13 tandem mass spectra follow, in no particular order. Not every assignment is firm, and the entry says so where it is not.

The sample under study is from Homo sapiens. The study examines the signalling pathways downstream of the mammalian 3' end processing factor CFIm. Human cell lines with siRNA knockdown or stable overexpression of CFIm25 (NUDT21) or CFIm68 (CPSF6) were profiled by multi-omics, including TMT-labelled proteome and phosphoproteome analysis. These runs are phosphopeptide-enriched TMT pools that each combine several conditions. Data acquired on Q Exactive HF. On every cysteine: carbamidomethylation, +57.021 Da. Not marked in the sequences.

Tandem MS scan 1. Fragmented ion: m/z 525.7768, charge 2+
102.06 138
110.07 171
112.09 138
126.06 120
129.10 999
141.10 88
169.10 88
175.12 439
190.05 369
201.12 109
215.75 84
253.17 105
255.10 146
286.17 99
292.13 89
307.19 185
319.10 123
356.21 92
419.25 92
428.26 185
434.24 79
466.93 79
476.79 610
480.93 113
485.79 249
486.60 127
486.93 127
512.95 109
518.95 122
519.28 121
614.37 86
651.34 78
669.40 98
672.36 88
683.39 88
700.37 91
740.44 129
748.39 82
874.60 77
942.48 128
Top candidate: IRS[Phospho]SVGPVR (0.85); else IRSS[Phospho]VGPVR (0.10)
The peaks do not settle the modification site.
Share of listed intensity explained: 25%
Assignments for the first candidate: {"175.12": "y1", "428.26": "y4", "614.37": "y6", "683.39": "y7-H3PO4", "253.17": "b2-NH3", "476.79": "p-H3PO4++", "112.09": "immonium R-NH3"}

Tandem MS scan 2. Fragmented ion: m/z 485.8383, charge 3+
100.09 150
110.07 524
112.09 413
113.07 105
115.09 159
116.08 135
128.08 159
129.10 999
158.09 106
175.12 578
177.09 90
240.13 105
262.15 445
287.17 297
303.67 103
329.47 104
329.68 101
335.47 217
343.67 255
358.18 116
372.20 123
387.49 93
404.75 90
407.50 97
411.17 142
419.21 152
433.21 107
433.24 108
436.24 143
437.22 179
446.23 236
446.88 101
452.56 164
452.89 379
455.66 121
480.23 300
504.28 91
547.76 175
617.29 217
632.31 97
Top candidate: unknown

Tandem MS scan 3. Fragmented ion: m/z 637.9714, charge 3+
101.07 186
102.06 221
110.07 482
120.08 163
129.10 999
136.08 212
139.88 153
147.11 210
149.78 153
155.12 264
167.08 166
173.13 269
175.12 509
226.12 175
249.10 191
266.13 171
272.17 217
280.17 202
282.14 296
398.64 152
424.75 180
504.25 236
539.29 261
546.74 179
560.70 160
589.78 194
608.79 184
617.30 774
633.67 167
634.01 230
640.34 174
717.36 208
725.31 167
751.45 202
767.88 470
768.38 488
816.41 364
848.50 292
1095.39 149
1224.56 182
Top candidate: no reliable match

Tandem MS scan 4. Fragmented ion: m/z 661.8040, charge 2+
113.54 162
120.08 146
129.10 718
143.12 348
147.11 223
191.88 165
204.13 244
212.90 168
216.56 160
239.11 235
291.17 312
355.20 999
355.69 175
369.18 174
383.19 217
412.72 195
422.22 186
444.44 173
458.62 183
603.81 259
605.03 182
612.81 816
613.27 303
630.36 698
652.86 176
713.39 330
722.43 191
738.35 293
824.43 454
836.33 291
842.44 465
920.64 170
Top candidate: unassigned

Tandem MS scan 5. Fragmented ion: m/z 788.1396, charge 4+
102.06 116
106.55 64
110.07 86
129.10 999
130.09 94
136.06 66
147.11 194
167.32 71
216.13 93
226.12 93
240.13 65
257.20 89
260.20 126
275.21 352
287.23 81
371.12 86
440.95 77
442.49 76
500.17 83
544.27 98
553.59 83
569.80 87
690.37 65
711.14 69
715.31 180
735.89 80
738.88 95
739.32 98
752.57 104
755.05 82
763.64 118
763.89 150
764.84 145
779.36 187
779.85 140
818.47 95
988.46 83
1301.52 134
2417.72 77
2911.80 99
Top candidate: no reliable match

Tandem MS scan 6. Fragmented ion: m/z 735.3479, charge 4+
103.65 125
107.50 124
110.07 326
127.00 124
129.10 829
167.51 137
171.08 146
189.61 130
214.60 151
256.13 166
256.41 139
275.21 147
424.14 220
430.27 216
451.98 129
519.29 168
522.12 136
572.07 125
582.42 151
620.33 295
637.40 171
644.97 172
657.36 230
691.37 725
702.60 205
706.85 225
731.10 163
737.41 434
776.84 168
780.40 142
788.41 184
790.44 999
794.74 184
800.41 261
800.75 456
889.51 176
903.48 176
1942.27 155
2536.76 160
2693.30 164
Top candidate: unidentified

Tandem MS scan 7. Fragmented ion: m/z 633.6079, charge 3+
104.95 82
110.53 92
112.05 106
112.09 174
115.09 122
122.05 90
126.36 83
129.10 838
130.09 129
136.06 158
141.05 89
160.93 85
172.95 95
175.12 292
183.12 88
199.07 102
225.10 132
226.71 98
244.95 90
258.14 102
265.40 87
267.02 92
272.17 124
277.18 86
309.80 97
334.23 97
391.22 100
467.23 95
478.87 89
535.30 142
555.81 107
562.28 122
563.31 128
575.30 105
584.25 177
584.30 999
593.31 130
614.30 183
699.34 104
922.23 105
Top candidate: no reliable match

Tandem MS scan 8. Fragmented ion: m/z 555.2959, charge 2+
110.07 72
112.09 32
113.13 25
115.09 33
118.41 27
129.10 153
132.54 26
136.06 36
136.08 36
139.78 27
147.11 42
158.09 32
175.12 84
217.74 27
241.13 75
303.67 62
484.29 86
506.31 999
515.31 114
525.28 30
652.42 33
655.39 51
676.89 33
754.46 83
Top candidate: unassigned

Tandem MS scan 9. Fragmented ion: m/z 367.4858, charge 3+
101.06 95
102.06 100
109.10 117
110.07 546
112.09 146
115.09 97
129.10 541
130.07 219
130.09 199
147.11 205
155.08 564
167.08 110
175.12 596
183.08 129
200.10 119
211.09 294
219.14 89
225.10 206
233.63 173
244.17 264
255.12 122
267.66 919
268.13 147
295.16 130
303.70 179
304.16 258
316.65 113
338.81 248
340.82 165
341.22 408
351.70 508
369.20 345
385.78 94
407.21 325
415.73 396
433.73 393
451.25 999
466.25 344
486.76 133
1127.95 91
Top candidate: no confident match

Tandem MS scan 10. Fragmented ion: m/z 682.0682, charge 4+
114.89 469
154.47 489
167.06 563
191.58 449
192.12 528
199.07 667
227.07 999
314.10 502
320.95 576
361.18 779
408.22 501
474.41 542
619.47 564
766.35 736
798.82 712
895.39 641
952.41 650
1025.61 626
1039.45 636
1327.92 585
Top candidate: unknown

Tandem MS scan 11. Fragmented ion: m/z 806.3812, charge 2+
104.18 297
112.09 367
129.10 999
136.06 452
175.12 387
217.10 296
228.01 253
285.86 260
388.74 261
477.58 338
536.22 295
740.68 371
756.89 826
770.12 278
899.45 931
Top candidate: none found

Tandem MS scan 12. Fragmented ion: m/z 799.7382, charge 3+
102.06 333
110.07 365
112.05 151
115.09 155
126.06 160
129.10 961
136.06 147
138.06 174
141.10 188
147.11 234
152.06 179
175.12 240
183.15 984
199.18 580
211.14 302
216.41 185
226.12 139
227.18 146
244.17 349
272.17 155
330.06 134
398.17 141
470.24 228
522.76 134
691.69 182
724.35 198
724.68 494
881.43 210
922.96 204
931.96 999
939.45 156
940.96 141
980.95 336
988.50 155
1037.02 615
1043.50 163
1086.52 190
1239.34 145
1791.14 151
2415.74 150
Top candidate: no peptide assigned

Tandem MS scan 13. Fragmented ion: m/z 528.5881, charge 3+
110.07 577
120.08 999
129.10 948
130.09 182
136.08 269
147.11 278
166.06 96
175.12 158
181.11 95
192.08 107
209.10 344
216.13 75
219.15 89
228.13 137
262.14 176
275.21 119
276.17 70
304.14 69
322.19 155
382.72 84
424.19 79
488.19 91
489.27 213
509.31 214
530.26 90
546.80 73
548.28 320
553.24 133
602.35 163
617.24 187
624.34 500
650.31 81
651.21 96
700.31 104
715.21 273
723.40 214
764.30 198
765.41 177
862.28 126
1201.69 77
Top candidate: AHSKS[Phospho]LDYLNLDK (0.55); else AHS[Phospho]KSLDYLNLDK (0.35); else AHSKSLDY[Phospho]LNLDK (0.05)
The peaks do not settle the modification site.
Assignments for the first candidate: {"147.11": "y1", "262.14": "y2", "489.27": "y4", "602.35": "y5", "765.41": "y6", "209.10": "b2", "129.10": "y1-H2O", "130.09": "y1-NH3", "181.11": "a2", "110.07": "immonium H", "136.08": "immonium Y"}